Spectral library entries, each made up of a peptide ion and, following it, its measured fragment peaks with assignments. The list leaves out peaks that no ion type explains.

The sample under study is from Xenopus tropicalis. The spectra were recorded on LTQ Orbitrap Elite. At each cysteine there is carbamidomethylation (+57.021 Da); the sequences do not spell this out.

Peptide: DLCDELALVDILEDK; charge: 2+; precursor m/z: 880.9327
129.101[18] y1-H2O+
133.042[62] imm(C(cam))
147.113[8] y1+
201.122[60] a2+
229.117[30] b2+
245.074[7] internal DE
262.138[37] y2+
276.065[58] internal CD
358.160[8] internal DEL
373.170[15] y3-H2O+
387.098[9] internal CDE-H2O
389.145[15] b3+
391.183[12] y3+
399.224[9] internal ALVD
405.105[40] internal CDE
504.176[15] b4+
504.266[57] y4+
617.345[39] y5+
633.212[15] b5+
732.376[54] y6+
817.325[11] b7+
831.440[42] y7+
944.525[54] y8+
1015.564[100] y9+
1128.644[44] y10+
1372.713[37] y12+
Probability: 99%

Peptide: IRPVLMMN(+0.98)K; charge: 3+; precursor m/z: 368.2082
84.081[28] imm(K-NH3)
86.097[100] imm(L/I)
104.053[25] imm(M)
129.102[32] y1-H2O+
130.086[19] y1-NH3+
147.112[34] y1+
169.133[3] internal PV-CO
175.119[2] b3-H2O++
197.128[4] internal PV
244.129[3] y2-H2O+
253.165[15] b2-NH3+
262.139[23] y2+
270.192[9] b2+
378.116[2] internal MMN(+0.98)
393.179[16] y3+
438.318[19] a4+
466.312[40] b4+
524.220[13] y4+
525.217[2] y4+ iso1
551.402[11] a5+
579.395[14] b5+
Probability: 99%

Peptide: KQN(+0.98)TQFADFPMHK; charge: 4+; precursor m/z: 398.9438
110.071[14] imm(H)
120.081[100] b2-H2O++
129.102[24] y1-H2O+
130.086[7] y1-NH3+
147.113[13] y1+
239.150[4] b2-H2O+
240.134[6] b2-NH3+
257.160[4] b2+
266.161[8] y2-H2O+
284.171[16] y2+
330.170[3] y5++
334.139[4] internal FAD
366.158[6] internal PMH
372.188[5] b3+
415.211[5] y3+
423.201[4] y7++
455.227[7] b4-H2O+
473.239[4] b4+
494.255[3] y4-H2O+
512.264[29] y4+
601.290[3] b5+
659.334[10] y5+
774.360[10] y6+
845.396[5] y7+
Probability: 95%

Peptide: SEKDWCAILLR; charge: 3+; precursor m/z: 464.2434
102.055[6] imm(E)
133.043[18] imm(C(cam))
157.133[14] internal AI-CO
159.091[12] imm(W)
175.119[62] y1+
185.128[6] internal AI
189.086[28] a2+
199.180[20] internal IL-CO
217.081[14] b2+
227.175[14] internal IL
271.176[16] y2-NH3+
288.202[29] y2+
298.213[5] internal AIL
384.260[8] y3-NH3+
401.286[100] y3+
430.208[5] internal KDW
442.189[5] b4-H2O+
460.205[14] b4+
514.370[72] y4+
531.243[5] internal WCAI
585.408[64] y5+
618.286[5] a5+
646.281[9] b5+
745.434[13] y6+
806.307[5] b6+
877.346[6] b7+
931.512[6] y7+
1046.538[6] y8+
Probability: 99%

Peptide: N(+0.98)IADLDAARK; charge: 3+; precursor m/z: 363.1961
84.081[12] imm(K-NH3)
86.097[72] imm(L/I)
88.040[8] a1+
129.102[7] y1-H2O+
130.086[5] y1-NH3+
147.112[6] y1+
159.076[8] internal AD-CO
187.071[10] internal AD
201.123[100] a2+
223.147[5] y4++
229.117[12] b2+
280.660[3] y5++
300.155[1] b3+
303.213[1] y2+
337.202[7] y6++
344.146[1] internal DLD
374.251[7] y3+
394.715[4] y7++
414.209[2] internal DAAR
415.183[1] b4+
430.233[4] y8++
445.287[24] y4+
542.298[2] y5-H2O+
560.314[36] y5+
655.392[1] y6-H2O+
673.397[11] y6+
788.423[6] y7+
Probability: 99%